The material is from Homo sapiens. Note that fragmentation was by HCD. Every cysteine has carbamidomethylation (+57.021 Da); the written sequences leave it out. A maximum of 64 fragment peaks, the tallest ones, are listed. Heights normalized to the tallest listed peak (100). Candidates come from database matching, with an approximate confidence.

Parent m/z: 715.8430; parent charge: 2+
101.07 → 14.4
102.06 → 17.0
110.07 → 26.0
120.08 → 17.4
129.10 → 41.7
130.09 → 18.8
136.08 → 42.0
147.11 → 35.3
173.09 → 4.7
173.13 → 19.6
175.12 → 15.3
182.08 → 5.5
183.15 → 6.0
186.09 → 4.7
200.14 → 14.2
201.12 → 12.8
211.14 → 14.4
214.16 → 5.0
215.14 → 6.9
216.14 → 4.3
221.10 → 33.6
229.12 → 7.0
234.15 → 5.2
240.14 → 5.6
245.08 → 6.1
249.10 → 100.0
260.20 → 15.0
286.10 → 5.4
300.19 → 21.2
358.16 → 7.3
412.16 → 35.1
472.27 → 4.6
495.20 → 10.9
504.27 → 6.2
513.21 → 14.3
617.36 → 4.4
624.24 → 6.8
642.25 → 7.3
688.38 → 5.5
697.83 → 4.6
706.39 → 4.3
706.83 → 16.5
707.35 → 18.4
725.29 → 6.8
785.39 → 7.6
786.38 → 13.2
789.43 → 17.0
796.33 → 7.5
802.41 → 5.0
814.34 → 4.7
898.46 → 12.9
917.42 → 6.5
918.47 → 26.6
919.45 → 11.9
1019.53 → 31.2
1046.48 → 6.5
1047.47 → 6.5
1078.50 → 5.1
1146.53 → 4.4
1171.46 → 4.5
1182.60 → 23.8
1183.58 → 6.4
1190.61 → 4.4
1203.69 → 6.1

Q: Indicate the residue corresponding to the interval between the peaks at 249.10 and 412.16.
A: That is a gap of 163.06, so it matches tyrosine (Y) (residue mass 163.06).

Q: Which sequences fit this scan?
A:
#1 [Gln->pyro-Glu]-QHYTETALDEIK, high

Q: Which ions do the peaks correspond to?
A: 101.07 (immonium Q); 102.06 (immonium E); 110.07 (immonium H); 129.10 (y1-H2O); 130.09 (y1-NH3); 136.08 (immonium Y); 147.11 (y1); 173.09 (internal TA); 201.12 (internal LD-CO); 221.10 (a2); 229.12 (internal LD); 245.08 (internal DE); 249.10 (b2); 260.20 (y2); 358.16 (internal LDE); 412.16 (b3); 495.20 (b4-H2O); 504.27 (y4); 513.21 (b4); 617.36 (y5); 624.24 (b5-H2O); 642.25 (b5); 688.38 (y6); 706.83 (prec-H2O^2); 725.29 (b6-H2O); 789.43 (y7); 796.33 (b7-H2O); 814.34 (b7); 918.47 (y8); 1019.53 (y9); 1182.60 (y10)